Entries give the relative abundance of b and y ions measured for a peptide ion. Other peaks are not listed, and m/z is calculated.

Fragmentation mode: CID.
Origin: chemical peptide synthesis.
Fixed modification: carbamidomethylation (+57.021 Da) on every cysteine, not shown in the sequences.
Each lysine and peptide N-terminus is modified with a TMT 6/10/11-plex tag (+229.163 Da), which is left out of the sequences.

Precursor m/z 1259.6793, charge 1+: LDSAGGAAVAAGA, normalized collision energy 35
[530.293]=1 = y(7) | [616.350]=5 = b(4) | [673.372]=5 = b(5) | [730.393]=15 = b(6) | [801.430]=39 = b(7) | [802.405]=2 = y(11) | [872.468]=78 = b(8) | [971.536]=100 = b(9)
[1042.573]=88 = b(10) | [1113.610]=74 = b(11) | [1170.632]=27 = b(12)

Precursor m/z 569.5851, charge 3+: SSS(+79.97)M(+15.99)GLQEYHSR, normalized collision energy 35
[175.119]=4 = y(1) | [200.109]=3 = y(3)^2 | [262.151]=23 = y(2) | [281.640]=13 = y(4)^2 | [317.202]=2 = b(1) | [346.162]=11 = y(5)^2 | [399.210]=34 = y(3) | [404.234]=6 = b(2)
[410.191]=38 = y(6)^2 | [466.733]=10 = y(7)^2 | [495.244]=22 = y(8)^2 | [562.273]=40 = y(4) | [652.260]=1 = y(10)^2 | [691.316]=73 = y(5) | [695.776]=2 = y(11)^2 | [718.268]=8 = b(4)
[723.302]=24 = b(10)^2 | [766.818]=9 = b(11)^2 | [775.289]=50 = b(5) | [819.374]=100 = y(6) | [888.374]=22 = b(6) | [932.458]=2 = y(7) | [989.480]=2 = y(8) | [1016.432]=5 = b(7)
[1145.475]=4 = b(8) | [1308.538]=2 = b(9)

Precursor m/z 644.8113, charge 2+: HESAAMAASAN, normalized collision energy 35
[204.098]=1 = y(2) | [291.130]=5 = y(3) | [362.167]=8 = y(4) | [363.193]=4 = b(5)^2 | [367.229]=4 = b(1) | [428.713]=13 = b(6)^2 | [433.204]=7 = y(5) | [464.231]=56 = b(7)^2
[496.272]=7 = b(2) | [499.750]=76 = b(8)^2 | [543.266]=34 = b(9)^2 | [564.245]=13 = y(6) | [578.785]=62 = b(10)^2 | [583.304]=12 = b(3) | [635.282]=100 = y(7) | [654.341]=4 = b(4)
[725.378]=5 = b(5) | [793.351]=4 = y(9) | [856.418]=13 = b(6) | [927.456]=16 = b(7) | [998.493]=26 = b(8) | [1085.525]=2 = b(9) | [1156.562]=4 = b(10)

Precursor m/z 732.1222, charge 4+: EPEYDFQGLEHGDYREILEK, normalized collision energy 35
[309.705]=1 = y(3)^2 | [359.213]=6 = b(1) | [376.276]=6 = y(1) | [496.938]=16 = y(10)^3 | [505.318]=7 = y(2) | [508.819]=1 = y(6)^2 | [539.953]=2 = y(11)^3 | [577.647]=3 = y(12)^3
[585.308]=11 = b(3) | [590.350]=100 = y(7)^2 | [596.654]=10 = y(13)^3 | [618.402]=8 = y(3) | [639.341]=3 = y(14)^3 | [647.864]=4 = y(8)^2 | [676.375]=20 = y(9)^2 | [688.363]=35 = y(15)^3
[744.904]=33 = y(10)^2 | [748.371]=4 = b(4) | [770.029]=7 = b(17)^3 | [781.060]=4 = y(17)^3 | [787.870]=10 = b(11)^2 | [807.724]=5 = b(18)^3 | [809.425]=30 = y(11)^2 | [816.381]=3 = b(12)^2
[850.738]=6 = b(19)^3 | [856.425]=16 = y(19)^3 | [860.529]=3 = y(5) | [863.398]=35 = b(5) | [865.967]=11 = y(12)^2 | [873.894]=78 = b(13)^2 | [894.478]=39 = y(13)^2 | [955.426]=1 = b(14)^2
[958.507]=3 = y(14)^2 | [1010.467]=7 = b(6) | [1032.042]=2 = y(15)^2 | [1089.555]=3 = y(16)^2 | [1138.525]=6 = b(7) | [1179.693]=2 = y(7) | [1195.547]=6 = b(8) | [1308.631]=3 = b(9)
[1437.674]=5 = b(10)

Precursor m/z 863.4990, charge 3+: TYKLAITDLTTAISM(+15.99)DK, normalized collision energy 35
[376.276]=33 = y(1) | [426.273]=3 = b(3)^2 | [455.249]=4 = y(6)^2 | [482.815]=3 = b(4)^2 | [491.303]=14 = y(2) | [505.773]=6 = y(7)^2 | [518.334]=14 = b(5)^2 | [574.876]=20 = b(6)^2
[625.400]=12 = b(7)^2 | [638.338]=16 = y(3) | [670.352]=3 = y(10)^2 | [682.913]=100 = b(8)^2 | [720.876]=3 = y(11)^2 | [725.370]=62 = y(4) | [739.455]=42 = b(9)^2 | [777.418]=7 = y(12)^2
[789.979]=72 = b(10)^2 | [812.937]=22 = y(13)^2 | [838.454]=67 = y(5) | [840.503]=26 = b(11)^2 | [851.539]=30 = b(3) | [876.021]=57 = b(12)^2 | [909.491]=26 = y(6) | [932.563]=51 = b(13)^2
[964.623]=3 = b(4) | [976.079]=42 = b(14)^2 | [1010.539]=22 = y(7) | [1035.660]=7 = b(5) | [1048.108]=9 = y(15)^2 | [1049.597]=9 = b(15)^2 | [1107.111]=38 = b(16)^2 | [1111.587]=14 = y(8)
[1129.640]=3 = y(16)^2 | [1148.744]=6 = b(6) | [1224.671]=12 = y(9) | [1249.792]=3 = b(7) | [1339.698]=6 = y(10) | [1364.819]=4 = b(8) | [1440.745]=4 = y(11) | [1477.903]=4 = b(9)
[1578.951]=1 = b(10) | [1751.036]=1 = b(12)

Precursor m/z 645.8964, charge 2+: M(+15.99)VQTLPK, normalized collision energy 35
[376.276]=14 = y(1) | [377.206]=21 = b(1) | [408.263]=2 = y(5)^2 | [457.797]=1 = y(6)^2 | [473.328]=100 = y(2) | [476.274]=15 = b(2) | [586.413]=20 = y(3) | [604.333]=26 = b(3)
[687.460]=18 = y(4) | [705.380]=15 = b(4) | [815.519]=22 = y(5) | [818.464]=41 = b(5) | [914.587]=28 = y(6) | [915.517]=14 = b(6)